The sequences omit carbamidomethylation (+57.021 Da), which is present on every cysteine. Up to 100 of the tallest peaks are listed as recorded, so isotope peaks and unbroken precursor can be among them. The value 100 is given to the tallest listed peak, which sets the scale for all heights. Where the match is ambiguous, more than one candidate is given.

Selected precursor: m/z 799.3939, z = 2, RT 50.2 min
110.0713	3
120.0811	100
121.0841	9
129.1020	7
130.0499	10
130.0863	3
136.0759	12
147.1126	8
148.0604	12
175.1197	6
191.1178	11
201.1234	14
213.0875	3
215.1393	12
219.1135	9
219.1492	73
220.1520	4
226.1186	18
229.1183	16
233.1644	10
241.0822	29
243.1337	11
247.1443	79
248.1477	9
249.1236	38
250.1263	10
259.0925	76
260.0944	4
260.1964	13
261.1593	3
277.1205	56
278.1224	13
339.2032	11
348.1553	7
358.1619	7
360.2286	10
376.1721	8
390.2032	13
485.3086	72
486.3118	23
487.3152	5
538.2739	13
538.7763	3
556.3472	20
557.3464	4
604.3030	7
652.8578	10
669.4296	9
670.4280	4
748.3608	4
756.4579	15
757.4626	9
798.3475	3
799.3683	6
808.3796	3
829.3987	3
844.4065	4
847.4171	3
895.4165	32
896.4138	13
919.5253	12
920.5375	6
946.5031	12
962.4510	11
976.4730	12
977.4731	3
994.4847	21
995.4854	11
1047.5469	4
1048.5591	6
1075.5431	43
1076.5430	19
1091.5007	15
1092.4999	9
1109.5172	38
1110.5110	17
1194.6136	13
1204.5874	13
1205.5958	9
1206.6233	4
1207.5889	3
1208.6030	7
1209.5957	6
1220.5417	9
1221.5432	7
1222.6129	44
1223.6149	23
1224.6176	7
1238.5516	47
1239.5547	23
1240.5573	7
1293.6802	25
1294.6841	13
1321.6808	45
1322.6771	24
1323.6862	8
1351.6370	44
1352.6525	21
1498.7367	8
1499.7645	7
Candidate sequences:
1. VFIEDVSREFVEE, probability 99%
Chemical formula: C72H108N16O25
Cleavages seen: 11 of 12
Taxon: Homo sapiens
Observed mass: 1596.773 Da
Assignments: 120.0811 F immonium, 121.0841 F immonium 13C, 130.0499 y1-H2O, 148.0604 y1, 201.1234 internal-VE-CO, 215.1393 internal-IE-CO, 219.1492 a2, 220.1520 a2 13C, 229.1183 internal-VE, 233.1644 internal-FI-CO, 243.1337 internal-IE, 247.1443 b2, 248.1477 b2 13C, 249.1236 internal-EF-CO, 250.1263 internal-EF-CO 13C, 259.0925 y2-H2O, 260.0944 y2-H2O 13C, 261.1593 internal-FI, 277.1205 internal-EF, 278.1224 internal-EF 13C, 358.1619 y3-H2O, 360.2286 b3, 376.1721 y3, 390.2032 internal-FIE, 538.2739 b9++, 538.7763 b9++ 13C, 604.3030 b5, 808.3796 y6, 895.4165 y7, 896.4138 y7 13C, 946.5031 b8, 976.4730 y8-H2O, 977.4731 y8-H2O 13C, 994.4847 y8, 995.4854 y8 13C, 1047.5469 a9, 1075.5431 b9, 1076.5430 b9 13C, 1091.5007 y9-H2O, 1092.4999 y9-H2O 13C, 1109.5172 y9, 1110.5110 y9 13C, 1194.6136 a10, 1220.5417 y10-H2O, 1221.5432 y10-H2O 13C, 1222.6129 b10, 1223.6149 b10 13C, 1224.6176 b10 13C2, 1238.5516 y10, 1239.5547 y10 13C, 1240.5573 y10 13C2, 1293.6802 a11, 1294.6841 a11 13C, 1321.6808 b11, 1322.6771 b11 13C, 1323.6862 b11 13C2, 1351.6370 y11

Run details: Taxon: Homo sapiens. The method of fragmentation was HCD.